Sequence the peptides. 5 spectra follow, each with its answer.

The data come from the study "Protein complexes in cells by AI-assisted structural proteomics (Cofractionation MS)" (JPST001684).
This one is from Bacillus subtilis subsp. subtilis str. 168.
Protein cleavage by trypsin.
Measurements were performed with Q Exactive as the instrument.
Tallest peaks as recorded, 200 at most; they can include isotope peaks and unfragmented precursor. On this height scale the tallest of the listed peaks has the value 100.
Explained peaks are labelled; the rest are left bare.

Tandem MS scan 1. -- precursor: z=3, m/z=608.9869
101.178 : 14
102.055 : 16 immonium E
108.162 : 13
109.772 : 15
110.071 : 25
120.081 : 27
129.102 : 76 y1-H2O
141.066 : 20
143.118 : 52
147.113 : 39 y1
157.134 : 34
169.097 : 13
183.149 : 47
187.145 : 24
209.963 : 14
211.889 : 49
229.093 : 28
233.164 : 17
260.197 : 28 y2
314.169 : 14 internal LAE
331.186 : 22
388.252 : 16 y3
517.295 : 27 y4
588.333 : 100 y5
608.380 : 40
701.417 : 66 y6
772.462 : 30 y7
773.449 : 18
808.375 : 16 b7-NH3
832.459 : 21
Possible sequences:
1. QNKDEPINNALAEQLK (strong, 90%)
Modified residues: none | Cleavages seen: 7 of 15 | Precursor neutral mass: 1823.939 Da

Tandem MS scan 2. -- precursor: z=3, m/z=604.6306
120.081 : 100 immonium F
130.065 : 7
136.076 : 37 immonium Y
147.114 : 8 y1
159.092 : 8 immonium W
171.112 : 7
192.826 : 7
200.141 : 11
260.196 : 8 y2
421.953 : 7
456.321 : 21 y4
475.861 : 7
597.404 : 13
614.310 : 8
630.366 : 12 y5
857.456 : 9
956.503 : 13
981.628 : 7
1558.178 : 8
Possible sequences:
1. YENWISGFNAC[+71.0371]PVLK (strong, 90%)
Precursor neutral mass: 1810.870 Da

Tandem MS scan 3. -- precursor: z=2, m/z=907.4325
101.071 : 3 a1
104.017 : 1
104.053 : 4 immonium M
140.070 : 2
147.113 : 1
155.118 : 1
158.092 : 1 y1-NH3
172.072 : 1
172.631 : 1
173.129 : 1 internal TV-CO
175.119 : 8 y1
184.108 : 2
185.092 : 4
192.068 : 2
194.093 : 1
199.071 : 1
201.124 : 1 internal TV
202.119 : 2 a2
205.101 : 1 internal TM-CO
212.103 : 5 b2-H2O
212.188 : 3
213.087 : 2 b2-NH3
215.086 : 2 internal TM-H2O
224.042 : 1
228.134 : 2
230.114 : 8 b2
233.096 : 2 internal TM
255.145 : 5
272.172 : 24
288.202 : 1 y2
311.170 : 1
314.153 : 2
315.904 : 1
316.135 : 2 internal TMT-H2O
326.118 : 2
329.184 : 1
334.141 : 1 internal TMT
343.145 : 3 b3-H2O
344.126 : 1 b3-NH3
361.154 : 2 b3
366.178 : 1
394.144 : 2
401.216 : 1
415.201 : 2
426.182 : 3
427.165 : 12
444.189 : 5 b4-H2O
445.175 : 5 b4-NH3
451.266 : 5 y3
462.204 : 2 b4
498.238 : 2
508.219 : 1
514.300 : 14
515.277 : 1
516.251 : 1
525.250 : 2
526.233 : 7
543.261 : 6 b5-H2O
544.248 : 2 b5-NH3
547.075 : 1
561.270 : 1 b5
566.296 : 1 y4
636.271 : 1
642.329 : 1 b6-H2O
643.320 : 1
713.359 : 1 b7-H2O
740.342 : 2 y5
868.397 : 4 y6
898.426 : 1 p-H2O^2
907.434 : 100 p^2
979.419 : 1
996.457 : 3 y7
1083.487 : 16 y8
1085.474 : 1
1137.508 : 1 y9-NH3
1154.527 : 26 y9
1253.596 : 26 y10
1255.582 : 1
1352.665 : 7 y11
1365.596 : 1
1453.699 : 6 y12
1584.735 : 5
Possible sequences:
1. QTMTVVASQQC[+71.0371]DYLR (strong, 90%)
Precursor neutral mass: 1812.850 Da

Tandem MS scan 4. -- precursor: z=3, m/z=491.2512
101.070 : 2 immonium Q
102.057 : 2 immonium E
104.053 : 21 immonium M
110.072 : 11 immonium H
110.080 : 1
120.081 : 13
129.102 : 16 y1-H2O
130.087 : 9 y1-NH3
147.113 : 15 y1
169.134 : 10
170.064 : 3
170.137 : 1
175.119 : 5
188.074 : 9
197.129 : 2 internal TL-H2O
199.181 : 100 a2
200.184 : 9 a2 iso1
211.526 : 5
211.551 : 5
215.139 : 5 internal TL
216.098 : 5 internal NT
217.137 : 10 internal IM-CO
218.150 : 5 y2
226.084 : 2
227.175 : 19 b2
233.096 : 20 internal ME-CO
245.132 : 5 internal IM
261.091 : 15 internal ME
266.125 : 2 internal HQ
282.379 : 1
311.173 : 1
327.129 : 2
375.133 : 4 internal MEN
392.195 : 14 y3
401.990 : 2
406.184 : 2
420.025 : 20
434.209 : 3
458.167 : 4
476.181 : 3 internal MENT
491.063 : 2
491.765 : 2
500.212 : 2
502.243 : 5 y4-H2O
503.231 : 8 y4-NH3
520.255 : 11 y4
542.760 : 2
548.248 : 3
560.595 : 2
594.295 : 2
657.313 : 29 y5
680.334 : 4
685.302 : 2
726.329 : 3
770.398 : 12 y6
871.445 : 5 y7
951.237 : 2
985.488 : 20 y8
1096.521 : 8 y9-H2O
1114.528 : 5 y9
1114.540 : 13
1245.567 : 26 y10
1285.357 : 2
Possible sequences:
1. LIMENTLHQC[+71.0371]AK (strong, 90%)
Precursor neutral mass: 1470.732 Da

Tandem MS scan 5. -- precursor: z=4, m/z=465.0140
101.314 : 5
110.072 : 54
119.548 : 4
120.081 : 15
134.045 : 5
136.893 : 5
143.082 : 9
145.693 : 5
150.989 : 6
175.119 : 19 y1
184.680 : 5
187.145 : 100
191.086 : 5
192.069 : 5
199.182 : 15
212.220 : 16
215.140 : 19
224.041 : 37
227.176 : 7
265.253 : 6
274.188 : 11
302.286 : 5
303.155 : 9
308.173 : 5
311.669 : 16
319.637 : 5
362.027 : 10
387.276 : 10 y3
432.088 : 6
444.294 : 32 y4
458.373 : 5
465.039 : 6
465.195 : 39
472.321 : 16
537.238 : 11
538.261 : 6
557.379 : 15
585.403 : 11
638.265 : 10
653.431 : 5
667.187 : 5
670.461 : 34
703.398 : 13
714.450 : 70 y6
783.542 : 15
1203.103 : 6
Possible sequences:
1. IPELVKNGEYRNGVLR (strong, 90%)
Modified residues: none | Cleavages seen: 4 of 15 | Precursor neutral mass: 1856.027 Da